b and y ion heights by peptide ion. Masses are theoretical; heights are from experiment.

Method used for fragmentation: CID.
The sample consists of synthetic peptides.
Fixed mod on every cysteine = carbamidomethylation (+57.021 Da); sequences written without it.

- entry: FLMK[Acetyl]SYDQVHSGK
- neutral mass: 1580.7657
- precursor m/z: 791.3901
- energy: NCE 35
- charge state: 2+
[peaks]
261.160 / 8 = b2 | 291.166 / 18 = y3 | 392.200 / 6 = b3 | 428.225 / 26 = y4 | 510.741 / 1 = y9^2 | 527.294 / 11 = y5 | 528.247 / 2 = b8^2 | 562.306 / 13 = b4 | 577.781 / 1 = b9^2 | 595.794 / 22 = y10^2 |
646.311 / 2 = b10^2 | 649.338 / 7 = b5 | 655.352 / 28 = y6 | 661.314 / 80 = y11^2 | 689.827 / 2 = b11^2 | 717.856 / 11 = y12^2 | 718.337 / 4 = b12^2 | 770.379 / 25 = y7 | 812.401 / 2 = b6 | 927.428 / 20 = b7 |
933.442 / 41 = y8 | 1020.474 / 100 = y9 | 1055.487 / 6 = b8 | 1154.555 / 17 = b9 | 1190.580 / 29 = y10 | 1291.614 / 31 = b10 | 1321.620 / 16 = y11 | 1378.646 / 9 = b11 | 1434.705 / 2 = y12 | 1435.667 / 4 = b12

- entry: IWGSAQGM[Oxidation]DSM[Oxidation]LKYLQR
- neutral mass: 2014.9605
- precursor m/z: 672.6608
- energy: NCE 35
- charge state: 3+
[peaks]
300.171 / 18 = b2 | 354.214 / 1 = y5^2 | 357.192 / 3 = b3 | 410.756 / 2 = y6^2 | 416.262 / 2 = y3 | 444.224 / 4 = b4 | 484.273 / 3 = y7^2 | 515.261 / 6 = b5 | 527.789 / 4 = y8^2 | 579.325 / 4 = y4 |
585.303 / 8 = y9^2 | 643.320 / 9 = b6 | 658.820 / 9 = y10^2 | 687.331 / 13 = y11^2 | 700.341 / 1 = b7 | 707.420 / 2 = y5 | 719.329 / 2 = b13^2 | 751.361 / 8 = y12^2 | 786.879 / 12 = y13^2 | 800.860 / 5 = b14^2 |
820.504 / 3 = y6 | 830.395 / 15 = y14^2 | 847.377 / 3 = b8 | 857.402 / 4 = b15^2 | 858.906 / 100 = y15^2 | 921.432 / 3 = b16^2 | 951.945 / 14 = y16^2 | 962.404 / 2 = b9 | 967.539 / 1 = y7 | 1054.571 / 2 = y8 |
1169.598 / 1 = y9 | 1196.471 / 1 = b11

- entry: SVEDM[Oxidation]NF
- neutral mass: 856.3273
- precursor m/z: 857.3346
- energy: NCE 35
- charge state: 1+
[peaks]
280.129 / 5 = y2 | 316.150 / 2 = b3 | 427.165 / 24 = y3 | 431.177 / 7 = b4 | 542.192 / 45 = y4 | 578.213 / 53 = b5 | 671.234 / 58 = y5 | 692.256 / 100 = b6 | 770.303 / 2 = y6

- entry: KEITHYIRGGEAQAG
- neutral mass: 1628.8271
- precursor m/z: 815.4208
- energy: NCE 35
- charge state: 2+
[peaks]
258.145 / 3 = b2 | 371.229 / 5 = b3 | 443.245 / 2 = b7^2 | 472.277 / 4 = b4 | 578.317 / 2 = b10^2 | 579.786 / 7 = y11^2 | 589.258 / 2 = y7 | 609.336 / 14 = b5 | 630.310 / 4 = y12^2 | 642.838 / 14 = b11^2 |
678.357 / 19 = b12^2 | 686.852 / 20 = y13^2 | 742.386 / 100 = b13^2 | 745.359 / 26 = y8 | 751.373 / 26 = y14^2 | 772.399 / 14 = b6 | 777.905 / 87 = b14^2 | 858.443 / 28 = y9 | 885.483 / 12 = b7 | 1021.506 / 39 = y10 |
1041.584 / 11 = b8 | 1098.605 / 3 = b9 | 1155.627 / 2 = b10 | 1158.565 / 31 = y11 | 1259.613 / 21 = y12 | 1284.670 / 7 = b11 | 1355.707 / 6 = b12 | 1372.697 / 7 = y13 | 1501.739 / 2 = y14

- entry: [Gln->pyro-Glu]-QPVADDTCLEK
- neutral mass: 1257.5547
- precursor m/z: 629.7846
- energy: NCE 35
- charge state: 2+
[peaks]
209.092 / 3 = b2 | 276.155 / 17 = y2 | 308.160 / 11 = b3 | 325.663 / 2 = y5^2 | 379.198 / 31 = b4 | 389.239 / 12 = y3 | 476.208 / 5 = y8^2 | 494.225 / 56 = b5 | 525.742 / 61 = y9^2 | 549.270 / 23 = y4 |
574.269 / 2 = y10^2 | 609.251 / 20 = b6 | 650.318 / 34 = y5 | 710.299 / 25 = b7 | 765.345 / 100 = y6 | 870.330 / 6 = b8 | 880.372 / 83 = y7 | 951.409 / 71 = y8 | 983.414 / 14 = b9 | 1050.477 / 4 = y9 |
1112.456 / 34 = b10

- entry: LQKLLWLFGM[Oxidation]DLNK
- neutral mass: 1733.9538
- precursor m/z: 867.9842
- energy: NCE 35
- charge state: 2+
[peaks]
261.156 / 3 = y2 | 370.245 / 7 = b3 | 374.240 / 11 = y3 | 448.292 / 1 = b7^2 | 483.329 / 24 = b4 | 489.267 / 9 = y4 | 521.826 / 4 = b8^2 | 550.337 / 2 = b9^2 | 570.281 / 3 = y9^2 | 596.413 / 30 = b5 |
623.854 / 5 = b10^2 | 626.823 / 2 = y10^2 | 636.302 / 9 = y5 | 681.368 / 6 = b11^2 | 683.365 / 4 = y11^2 | 693.324 / 46 = y6 | 737.910 / 10 = b12^2 | 747.413 / 45 = y12^2 | 782.492 / 52 = b6 | 794.931 / 13 = b13^2 |
811.442 / 15 = y13^2 | 840.392 / 100 = y7 | 895.576 / 34 = b7 | 953.476 / 56 = y8 | 1042.645 / 40 = b8 | 1099.666 / 3 = b9 | 1139.555 / 87 = y9 | 1246.702 / 10 = b10 | 1252.639 / 45 = y10 | 1361.729 / 9 = b11 |
1365.724 / 22 = y11 | 1474.813 / 10 = b12 | 1493.818 / 11 = y12 | 1588.856 / 5 = b13

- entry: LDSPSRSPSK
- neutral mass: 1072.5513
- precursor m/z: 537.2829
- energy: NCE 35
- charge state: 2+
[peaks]
229.118 / 4 = b2 | 316.150 / 2 = b3 | 331.198 / 3 = y3 | 379.711 / 10 = y7^2 | 423.227 / 100 = y8^2 | 464.230 / 1 = b9^2 | 480.741 / 5 = y9^2 | 500.235 / 1 = b5 | 656.336 / 2 = b6 | 661.363 / 2 = y6 |
743.368 / 5 = b7 | 758.416 / 14 = y7 | 845.448 / 5 = y8 | 927.453 / 3 = b9 | 960.474 / 1 = y9

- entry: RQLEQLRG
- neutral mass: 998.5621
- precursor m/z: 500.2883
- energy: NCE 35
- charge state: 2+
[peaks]
232.140 / 3 = y2 | 285.167 / 10 = b2 | 328.180 / 13 = b5^2 | 345.224 / 7 = y3 | 384.722 / 7 = b6^2 | 398.251 / 47 = b3 | 462.772 / 100 = b7^2 | 473.283 / 83 = y4 | 527.294 / 87 = b4 | 602.326 / 13 = y5 |
655.352 / 63 = b5 | 715.410 / 33 = y6 | 768.436 / 47 = b6 | 843.468 / 53 = y7

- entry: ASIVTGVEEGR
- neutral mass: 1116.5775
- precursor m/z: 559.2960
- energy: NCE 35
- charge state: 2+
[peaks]
175.119 / 18 = y1 | 232.140 / 7 = y2 | 272.160 / 19 = b3 | 295.151 / 1 = y5^2 | 323.661 / 2 = y6^2 | 361.183 / 14 = y3 | 371.229 / 36 = b4 | 374.185 / 2 = y7^2 | 423.719 / 6 = y8^2 | 472.277 / 35 = b5 |
480.261 / 28 = y9^2 | 490.226 / 46 = y4 | 523.777 / 11 = y10^2 | 529.298 / 17 = b6 | 589.294 / 25 = y5 | 628.366 / 18 = b7 | 646.315 / 100 = y6 | 747.363 / 94 = y7 | 757.409 / 14 = b8 | 846.432 / 44 = y8 |
886.452 / 7 = b9 | 943.473 / 5 = b10 | 959.516 / 3 = y9

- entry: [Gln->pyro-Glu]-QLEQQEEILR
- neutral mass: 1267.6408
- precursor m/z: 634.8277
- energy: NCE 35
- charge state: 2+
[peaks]
225.123 / 10 = b2 | 288.203 / 85 = y2 | 330.190 / 3 = y5^2 | 354.166 / 25 = b3 | 394.219 / 2 = y6^2 | 401.287 / 73 = y3 | 458.248 / 57 = y7^2 | 482.225 / 32 = b4 | 522.770 / 35 = y8^2 | 530.330 / 72 = y4 |
579.312 / 6 = y9^2 | 610.283 / 61 = b5 | 659.372 / 93 = y5 | 739.326 / 68 = b6 | 787.431 / 100 = y6 | 868.368 / 57 = b7 | 915.489 / 16 = y7 | 981.452 / 83 = b8 | 1044.532 / 1 = y8 | 1094.536 / 75 = b9